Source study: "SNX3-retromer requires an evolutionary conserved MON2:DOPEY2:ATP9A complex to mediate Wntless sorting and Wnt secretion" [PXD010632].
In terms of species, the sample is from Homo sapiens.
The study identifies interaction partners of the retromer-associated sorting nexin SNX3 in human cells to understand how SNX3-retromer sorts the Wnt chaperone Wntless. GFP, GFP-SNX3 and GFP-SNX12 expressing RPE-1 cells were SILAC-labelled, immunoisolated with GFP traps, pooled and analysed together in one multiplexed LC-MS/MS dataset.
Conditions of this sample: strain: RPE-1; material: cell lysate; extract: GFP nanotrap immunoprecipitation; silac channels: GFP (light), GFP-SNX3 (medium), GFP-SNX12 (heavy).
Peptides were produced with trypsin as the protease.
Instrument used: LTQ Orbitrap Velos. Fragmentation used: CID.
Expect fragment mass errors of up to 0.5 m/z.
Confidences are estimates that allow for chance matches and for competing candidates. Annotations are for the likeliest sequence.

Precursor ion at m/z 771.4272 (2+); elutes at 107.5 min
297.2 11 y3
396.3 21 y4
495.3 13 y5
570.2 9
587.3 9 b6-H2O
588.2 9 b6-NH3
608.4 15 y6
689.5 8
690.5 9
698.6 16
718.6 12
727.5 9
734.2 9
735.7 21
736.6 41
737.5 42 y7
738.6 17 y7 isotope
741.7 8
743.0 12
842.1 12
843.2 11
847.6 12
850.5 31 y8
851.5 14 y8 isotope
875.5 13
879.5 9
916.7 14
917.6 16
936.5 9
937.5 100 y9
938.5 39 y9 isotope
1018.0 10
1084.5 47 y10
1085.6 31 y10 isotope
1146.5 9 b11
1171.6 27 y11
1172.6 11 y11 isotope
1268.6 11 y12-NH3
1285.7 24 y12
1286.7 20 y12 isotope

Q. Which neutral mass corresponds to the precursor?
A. The calculation (m/z − 1.00728) × 2 returns 1540.840 Da.

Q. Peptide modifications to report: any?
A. Yes, the peptide is modified: a heavy SILAC label on K15.

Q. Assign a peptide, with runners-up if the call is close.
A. AGQNSFSLELVVAAK(+8)
How sure: 99%

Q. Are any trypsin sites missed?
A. No, none.

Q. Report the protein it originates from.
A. Palladin (PALLD, Q8WX93), residues 1214 to 1228.

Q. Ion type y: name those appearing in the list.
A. y3, y4, y5, y6, y7, y8, y9, y10, y11 and y12.